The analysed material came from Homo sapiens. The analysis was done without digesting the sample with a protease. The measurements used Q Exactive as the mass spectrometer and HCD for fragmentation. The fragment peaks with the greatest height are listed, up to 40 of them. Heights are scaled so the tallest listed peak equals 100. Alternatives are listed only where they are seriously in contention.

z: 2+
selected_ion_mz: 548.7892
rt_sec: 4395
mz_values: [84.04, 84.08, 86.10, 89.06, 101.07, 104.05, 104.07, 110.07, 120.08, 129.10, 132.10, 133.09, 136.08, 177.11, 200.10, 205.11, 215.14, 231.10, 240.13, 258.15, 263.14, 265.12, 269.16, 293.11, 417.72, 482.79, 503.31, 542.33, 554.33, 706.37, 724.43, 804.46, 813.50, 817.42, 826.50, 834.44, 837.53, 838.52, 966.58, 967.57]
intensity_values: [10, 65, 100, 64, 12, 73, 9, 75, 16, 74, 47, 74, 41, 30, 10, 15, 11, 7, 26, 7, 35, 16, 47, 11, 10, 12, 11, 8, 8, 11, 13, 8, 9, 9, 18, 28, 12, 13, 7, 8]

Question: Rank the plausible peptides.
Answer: YEKTIAQMI
Reliability: 0.99

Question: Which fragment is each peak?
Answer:
- 84.04: E-H2O immonium
- 84.08: K-NH3 immonium
- 86.10: L/I immonium
- 101.07: Q immonium
- 104.05: M immonium
- 132.10: y1
- 136.08: Y immonium
- 263.14: y2
- 265.12: a2
- 293.11: b2
- 417.72: b7^2
- 706.37: b6
- 804.46: y7
- 817.42: b7-NH3
- 834.44: b7

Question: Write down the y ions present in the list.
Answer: y1, y2 and y7.

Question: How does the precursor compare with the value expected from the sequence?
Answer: The error is +0.4 ppm, given a calculated m/z of 548.7890.

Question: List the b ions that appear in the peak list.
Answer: b2, b6 and b7.

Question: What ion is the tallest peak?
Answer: You are looking at L/I immonium at m/z 86.10, which corresponds to the immonium ion of leucine or isoleucine.